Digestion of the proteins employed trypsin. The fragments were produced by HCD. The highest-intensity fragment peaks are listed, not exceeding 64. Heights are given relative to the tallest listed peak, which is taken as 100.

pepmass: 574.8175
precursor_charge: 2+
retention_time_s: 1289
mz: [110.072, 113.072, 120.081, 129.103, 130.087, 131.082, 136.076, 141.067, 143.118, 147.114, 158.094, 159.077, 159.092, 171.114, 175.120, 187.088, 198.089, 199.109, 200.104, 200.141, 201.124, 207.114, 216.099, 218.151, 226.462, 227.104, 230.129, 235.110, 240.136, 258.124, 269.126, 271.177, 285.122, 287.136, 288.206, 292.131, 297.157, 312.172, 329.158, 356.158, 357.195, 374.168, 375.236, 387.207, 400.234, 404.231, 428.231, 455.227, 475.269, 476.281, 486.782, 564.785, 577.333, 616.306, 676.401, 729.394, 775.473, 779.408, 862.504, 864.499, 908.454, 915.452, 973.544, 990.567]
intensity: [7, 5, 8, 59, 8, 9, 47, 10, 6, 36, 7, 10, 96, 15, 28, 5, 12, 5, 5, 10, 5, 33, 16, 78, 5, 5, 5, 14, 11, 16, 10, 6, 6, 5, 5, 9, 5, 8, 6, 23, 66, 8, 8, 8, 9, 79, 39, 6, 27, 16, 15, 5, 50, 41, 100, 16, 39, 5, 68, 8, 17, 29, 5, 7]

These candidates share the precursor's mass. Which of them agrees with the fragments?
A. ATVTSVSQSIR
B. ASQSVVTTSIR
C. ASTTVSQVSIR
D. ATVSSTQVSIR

It's B: ASQSVVTTSIR. b and y ions matched in the spectrum: 3 for A, 12 for B, 5 for C and 3 for D.

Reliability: 99%
Fragment matches: 175.120 (y1 +R), 288.206 (y2 +I), 375.236 (y3 +S), 476.281 (y4 +T), 577.333 (y5 +T), 676.401 (y6 +V), 775.473 (y7 +V), 862.504 (y8 +S), 990.567 (y9 +Q), 159.077 (b2 +AS), 287.136 (b3 +Q), 374.168 (b4 +S), 158.094 (y1-NH3), 271.177 (y2-NH3), 973.544 (y9-NH3), 486.782 (y9-H2O++), 141.067 (b2-H2O), 269.126 (b3-H2O), 356.158 (b4-H2O), 455.227 (b5-H2O), 131.082 (a2)
Probable second peptide in the scan: AYGELPENTR, 2+, precursor 575.28. Ions: 235.110 (b2), 292.131 (b3), 616.306 (y5), 729.394 (y6), 915.452 (y8)